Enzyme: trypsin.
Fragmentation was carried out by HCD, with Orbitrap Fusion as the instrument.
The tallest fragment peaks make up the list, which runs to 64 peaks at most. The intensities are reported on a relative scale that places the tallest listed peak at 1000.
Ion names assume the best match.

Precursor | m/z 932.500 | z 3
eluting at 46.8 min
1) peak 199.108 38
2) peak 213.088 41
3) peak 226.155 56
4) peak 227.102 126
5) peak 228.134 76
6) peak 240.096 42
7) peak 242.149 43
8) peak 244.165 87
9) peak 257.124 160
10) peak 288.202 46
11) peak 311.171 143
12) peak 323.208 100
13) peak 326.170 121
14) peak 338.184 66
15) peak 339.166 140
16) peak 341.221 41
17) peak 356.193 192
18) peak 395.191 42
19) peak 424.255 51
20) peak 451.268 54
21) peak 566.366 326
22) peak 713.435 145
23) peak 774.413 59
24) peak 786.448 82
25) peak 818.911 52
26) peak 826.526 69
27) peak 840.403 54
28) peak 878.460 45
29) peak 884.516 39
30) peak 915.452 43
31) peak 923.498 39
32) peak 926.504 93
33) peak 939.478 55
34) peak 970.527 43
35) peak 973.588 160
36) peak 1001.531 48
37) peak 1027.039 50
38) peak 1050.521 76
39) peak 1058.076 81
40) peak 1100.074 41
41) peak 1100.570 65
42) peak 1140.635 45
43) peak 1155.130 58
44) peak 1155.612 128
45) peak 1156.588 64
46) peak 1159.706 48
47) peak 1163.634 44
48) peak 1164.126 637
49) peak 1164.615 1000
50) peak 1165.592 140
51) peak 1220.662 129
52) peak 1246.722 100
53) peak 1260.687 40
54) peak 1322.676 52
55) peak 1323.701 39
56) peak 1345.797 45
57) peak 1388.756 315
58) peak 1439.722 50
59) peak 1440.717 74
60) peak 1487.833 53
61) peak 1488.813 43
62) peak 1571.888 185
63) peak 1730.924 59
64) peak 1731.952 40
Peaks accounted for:
y7	774.41
y9 +FE	1050.52
y12 +PKI	1388.76
y13 +V	1487.83
y15 +NE	1730.92
y18^2+ +ASL	1001.53
y19^2+ +I	1058.08
y21^2+ +PD	1164.13
y22^2+ +I	1220.66
b3 +QGA	257.12
b4 +V	356.19
b24^2+	1260.69
y21-H2O^2+	1155.13
y21-NH3^2+	1155.61
b3-NH3	240.10
b4-H2O	338.18
b4-NH3	339.17
b5-H2O	451.27
p-H2O^3+	926.50
internal GAV	228.13
internal IPD	326.17
internal GAVI	341.22
Proposed peptide: QGAVIPDIASLNEVPKIFEGLGRDEK (0.90)
Calculated monoisotopic mass: 2794.4865 Da
Explained intensity: 40%
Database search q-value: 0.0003
Measured neutral mass: 2794.478 Da
Residues the ladder does not order: Q1-A3, P6-D7, A9-L11, N12-E13, P15-I17, F18-E19, G20-D24, E25-K26